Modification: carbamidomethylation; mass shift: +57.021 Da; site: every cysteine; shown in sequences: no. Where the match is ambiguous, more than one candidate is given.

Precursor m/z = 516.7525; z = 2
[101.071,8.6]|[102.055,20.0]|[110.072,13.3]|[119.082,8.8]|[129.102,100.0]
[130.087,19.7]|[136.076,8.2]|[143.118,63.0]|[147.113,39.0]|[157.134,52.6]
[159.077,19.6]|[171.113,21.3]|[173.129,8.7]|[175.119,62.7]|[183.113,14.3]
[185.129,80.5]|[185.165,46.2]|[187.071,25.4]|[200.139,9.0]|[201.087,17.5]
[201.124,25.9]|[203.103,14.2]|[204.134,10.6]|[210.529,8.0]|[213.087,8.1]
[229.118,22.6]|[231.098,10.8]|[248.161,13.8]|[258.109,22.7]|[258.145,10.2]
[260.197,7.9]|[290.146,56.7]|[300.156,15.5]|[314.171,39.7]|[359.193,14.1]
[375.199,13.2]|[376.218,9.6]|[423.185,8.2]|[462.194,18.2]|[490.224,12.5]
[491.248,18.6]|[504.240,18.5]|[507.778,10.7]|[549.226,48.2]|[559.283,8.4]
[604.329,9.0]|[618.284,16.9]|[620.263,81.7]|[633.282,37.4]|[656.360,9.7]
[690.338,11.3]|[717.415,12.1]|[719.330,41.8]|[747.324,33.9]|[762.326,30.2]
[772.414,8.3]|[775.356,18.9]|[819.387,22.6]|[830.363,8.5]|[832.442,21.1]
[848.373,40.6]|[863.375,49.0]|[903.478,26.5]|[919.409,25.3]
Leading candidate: LAEVASGDDR [0.99]
Modified residues: none
Monoisotopic mass: 1031.4884 Da
Mass error: +2.0 ppm
Backbone bonds with an ion: 8 of 9
Protein match: 14-3-3-like protein 2 (LOC116286467, A0A6P8H7Y1)
Neutral mass: 1031.490 Da
Termini: one end was not made by the enzyme
Peak assignments:
175.119  y1
290.146  y2
462.194  y4
549.226  y5
620.263  y6
719.330  y7
848.373  y8
919.409  y9
185.129  b2
314.171  b3
830.363  y8-H2O
157.134  a2
258.145  internal VAS
300.156  internal AEV
102.055  Imm-E

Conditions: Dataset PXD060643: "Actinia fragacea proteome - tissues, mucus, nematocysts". Taxonomy: Actinia fragacea. Sample details: extract: SDT buffer protein extract, trypsin digest. Digest: trypsin. The instrument was Q Exactive HF, and the fragmentation method was HCD.